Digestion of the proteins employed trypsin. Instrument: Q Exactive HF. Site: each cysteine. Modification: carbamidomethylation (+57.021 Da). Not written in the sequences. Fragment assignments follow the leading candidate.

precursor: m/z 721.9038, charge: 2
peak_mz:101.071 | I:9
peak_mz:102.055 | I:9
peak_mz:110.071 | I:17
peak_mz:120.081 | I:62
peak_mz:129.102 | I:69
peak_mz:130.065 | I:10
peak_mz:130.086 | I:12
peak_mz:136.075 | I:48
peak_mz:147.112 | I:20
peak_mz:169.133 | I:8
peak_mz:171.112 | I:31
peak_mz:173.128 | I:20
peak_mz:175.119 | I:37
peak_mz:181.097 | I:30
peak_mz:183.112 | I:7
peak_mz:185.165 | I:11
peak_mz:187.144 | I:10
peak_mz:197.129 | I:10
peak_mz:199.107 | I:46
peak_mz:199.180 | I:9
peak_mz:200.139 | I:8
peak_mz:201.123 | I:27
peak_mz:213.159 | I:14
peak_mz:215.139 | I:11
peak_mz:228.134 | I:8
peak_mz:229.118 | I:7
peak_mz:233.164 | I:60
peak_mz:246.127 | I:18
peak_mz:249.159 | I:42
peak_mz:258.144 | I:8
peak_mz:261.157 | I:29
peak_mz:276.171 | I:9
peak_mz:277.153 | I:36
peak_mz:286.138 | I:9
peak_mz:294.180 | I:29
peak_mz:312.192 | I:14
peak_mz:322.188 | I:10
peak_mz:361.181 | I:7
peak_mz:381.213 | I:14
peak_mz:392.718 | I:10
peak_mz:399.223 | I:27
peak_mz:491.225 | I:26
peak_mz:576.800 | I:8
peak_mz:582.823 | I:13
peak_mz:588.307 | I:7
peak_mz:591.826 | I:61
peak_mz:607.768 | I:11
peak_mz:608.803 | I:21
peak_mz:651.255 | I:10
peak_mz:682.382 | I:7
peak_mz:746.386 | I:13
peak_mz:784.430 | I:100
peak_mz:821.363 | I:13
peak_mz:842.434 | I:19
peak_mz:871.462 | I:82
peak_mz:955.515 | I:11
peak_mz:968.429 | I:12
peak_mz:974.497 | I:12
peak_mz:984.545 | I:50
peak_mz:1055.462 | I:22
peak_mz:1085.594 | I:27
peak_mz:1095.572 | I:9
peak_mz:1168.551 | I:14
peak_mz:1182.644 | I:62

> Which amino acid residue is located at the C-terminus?
R = arginine.

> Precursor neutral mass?
1441.793 Da, the result of (m/z minus 1.00728) times 2.

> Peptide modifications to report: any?
The answer is no.

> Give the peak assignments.
175.119  y1 +R
361.181  y3 +AD
588.307  y5 +QV
784.430  y7 +PV
392.718  y7++
871.462  y8 +S
984.545  y9 +L
1085.594  y10 +T
1182.644  y11 +P
591.826  y11++
261.157  b2 +FI
582.823  y11-H2O++
233.164  a2
169.133  int(PV-CO)
171.112  int(VA)
173.128  int(LS-CO)
181.097  int(PT-H2O)
183.112  int(LS-H2O)
187.144  int(TL-CO)
197.129  int(PV)
199.107  int(PT)
200.139  int(VQ-CO)
201.123  int(LS)
215.139  int(TL)
228.134  int(VQ)
286.138  int(VAD)
294.180  int(IPT-H2O)
312.192  int(IPT)
399.223  int(PTLS)
101.071  immonium Q
120.081  immonium F

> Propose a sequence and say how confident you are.
FIPTLSPVQVADR - high, 99%
Likely co-fragmented peptide: IYLSFVACPCSK, 2+, precursor 722.85. Ions: y1 147.112, b2 277.153, y4 491.225, y5 651.255, y7 821.363, y8 968.429, y9 1055.462, y10 1168.551